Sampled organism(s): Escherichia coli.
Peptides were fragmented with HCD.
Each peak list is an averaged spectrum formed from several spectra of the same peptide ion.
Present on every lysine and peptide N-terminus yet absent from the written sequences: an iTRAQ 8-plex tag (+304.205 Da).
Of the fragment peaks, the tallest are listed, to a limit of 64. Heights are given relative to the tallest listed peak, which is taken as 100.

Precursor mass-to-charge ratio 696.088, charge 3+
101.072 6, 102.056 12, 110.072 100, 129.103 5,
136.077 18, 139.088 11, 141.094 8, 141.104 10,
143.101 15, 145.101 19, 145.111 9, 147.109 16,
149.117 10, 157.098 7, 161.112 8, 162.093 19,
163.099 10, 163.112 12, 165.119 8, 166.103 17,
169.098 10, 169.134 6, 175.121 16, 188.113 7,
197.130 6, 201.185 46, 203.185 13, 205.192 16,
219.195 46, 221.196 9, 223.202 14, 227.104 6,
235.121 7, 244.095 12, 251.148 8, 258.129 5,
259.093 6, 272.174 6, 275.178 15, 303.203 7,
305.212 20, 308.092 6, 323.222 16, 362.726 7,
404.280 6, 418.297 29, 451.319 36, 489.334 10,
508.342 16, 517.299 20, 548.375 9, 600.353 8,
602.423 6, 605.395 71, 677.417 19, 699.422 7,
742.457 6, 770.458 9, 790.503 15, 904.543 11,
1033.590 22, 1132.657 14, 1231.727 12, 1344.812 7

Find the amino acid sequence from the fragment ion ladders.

The precursor ion at m/z 696.088 carries charge 3+, so its neutral mass is 2085.242 Da.

y ladder (C-terminus first), start = water + proton (19.018):
y1 451.319: +432.301 = K(+304.21)
y2 508.342: +57.023 = G
y3 605.395: +97.053 = P
y4 742.457: +137.062 = H
MH+ exceeds the last y ion by 1343.79, corresponding to unidentified residues

b-ion ladder, read starting at the N-terminus, from a single proton (1.007):
b1 418.297: +417.290 = L/I with the terminal +304.21
b ion 677.417: +259.120 = tentatively C + R, order unknown
b ion 790.503: +113.086 = L/I
b ion 904.543: +114.040 = N
b ion 1033.590: +129.047 = E
b ion 1132.657: +99.067 = V
b ion 1231.727: +99.070 = V
b ion 1344.812: +113.085 = L/I

Reading, N- to C-terminus: L{259.120}LNEVVLHPGK (unresolved stretches are given as masses). Leu and Ile weigh the same, so both are written L.

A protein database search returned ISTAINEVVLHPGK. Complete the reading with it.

259.120 = STA (calculated 259.117)
Its calculated mass is 2085.241 Da, and the precursor gives 2085.242.

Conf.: 99%
Labelled peaks: Imm-E at 102.056 | Imm-H at 110.072 | y3++ at 303.203 | cleaved tag at 305.212 | b1 at 418.297 | y1 at 451.319 | y2 at 508.342 | y3 at 605.395 | b4 at 677.417 | y4 at 742.457 | b5 at 790.503 | b6 at 904.543 | b7 at 1033.590 | b8 at 1132.657 | b9 at 1231.727 | b10 at 1344.812